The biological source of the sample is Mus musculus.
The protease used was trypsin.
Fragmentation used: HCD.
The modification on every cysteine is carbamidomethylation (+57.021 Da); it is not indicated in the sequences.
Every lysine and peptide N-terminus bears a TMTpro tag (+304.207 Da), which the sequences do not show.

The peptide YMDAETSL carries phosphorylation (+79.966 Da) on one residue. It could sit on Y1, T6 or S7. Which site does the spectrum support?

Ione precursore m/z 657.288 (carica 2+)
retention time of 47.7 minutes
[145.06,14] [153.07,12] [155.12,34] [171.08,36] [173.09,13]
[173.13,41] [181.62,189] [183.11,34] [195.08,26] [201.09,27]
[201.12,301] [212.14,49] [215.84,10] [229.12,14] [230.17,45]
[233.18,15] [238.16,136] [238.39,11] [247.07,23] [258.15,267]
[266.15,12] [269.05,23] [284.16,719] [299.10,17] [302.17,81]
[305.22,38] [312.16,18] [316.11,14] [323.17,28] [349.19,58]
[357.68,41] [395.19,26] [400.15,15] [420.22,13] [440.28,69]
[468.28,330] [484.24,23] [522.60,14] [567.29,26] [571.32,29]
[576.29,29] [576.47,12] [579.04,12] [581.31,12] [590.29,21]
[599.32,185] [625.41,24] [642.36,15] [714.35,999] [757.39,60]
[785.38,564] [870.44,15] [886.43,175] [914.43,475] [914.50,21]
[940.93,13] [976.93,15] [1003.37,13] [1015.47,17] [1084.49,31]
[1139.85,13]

y2 at 299.10 and b6 at 1015.47 can be matched with the modification on S7, but not with it on T6. S7 fits b3 at 714.35, b4 at 785.38 and b5 at 914.43; the alternative, Y1, fails to. The site turns out to be S7: YMDAETS(ph)L.

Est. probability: 0.99
Ions assigned:
173.09: internal AE-CO
201.09: internal AE
201.12: y2-H3PO4
247.07: internal MD
269.05: internal TS(ph)
299.10: y2
302.17: y3-H3PO4
305.22: whole tag
316.11: internal DAE
400.15: y3
440.28: a1
468.28: b1
571.32: a2
581.31: b2-H2O
599.32: b2
714.35: b3
757.39: a4
785.38: b4
886.43: a5
914.43: b5
1015.47: b6
1084.49: b7-H3PO4